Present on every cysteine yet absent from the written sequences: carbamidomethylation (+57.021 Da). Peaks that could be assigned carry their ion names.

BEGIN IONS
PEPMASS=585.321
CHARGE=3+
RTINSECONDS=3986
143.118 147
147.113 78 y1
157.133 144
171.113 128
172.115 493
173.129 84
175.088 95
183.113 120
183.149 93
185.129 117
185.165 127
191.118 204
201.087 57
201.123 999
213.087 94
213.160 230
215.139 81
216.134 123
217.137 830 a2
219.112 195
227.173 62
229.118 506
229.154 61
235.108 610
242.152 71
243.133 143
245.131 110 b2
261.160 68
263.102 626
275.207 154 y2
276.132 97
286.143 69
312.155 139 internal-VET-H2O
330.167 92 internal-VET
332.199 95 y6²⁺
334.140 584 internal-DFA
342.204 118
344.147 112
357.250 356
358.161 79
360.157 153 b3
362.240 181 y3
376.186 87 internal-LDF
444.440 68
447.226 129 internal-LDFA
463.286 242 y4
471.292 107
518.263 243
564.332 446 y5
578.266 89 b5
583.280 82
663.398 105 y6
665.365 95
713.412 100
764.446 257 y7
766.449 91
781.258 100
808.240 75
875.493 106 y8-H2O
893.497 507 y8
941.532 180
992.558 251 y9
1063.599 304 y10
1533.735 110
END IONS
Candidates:
- MLDFALAVETVTTSKK (good)
Modified residues: none
Elemental formula: C78H132N18O25S
Calculated monoisotopic mass: 1752.9332 Da
From protein: ATP citrate synthase (MMYC01_202379, A0A175W850)
Location: 553-568
Protein's organism: Madurella mycetomatis

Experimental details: Sample origin: Madurella mycetomatis. Sample conditions: strain: MM55; material: mycelia; treatment: iron limitation; time: 7 days; medium: iron-deplete yeast nitrogen base with glucose and glutamine, pH 6.5; extract: SDS lysate, FASP tryptic digest. For digestion, trypsin was used. Tandem mass spectra were obtained on Q Exactive by means of HCD fragmentation.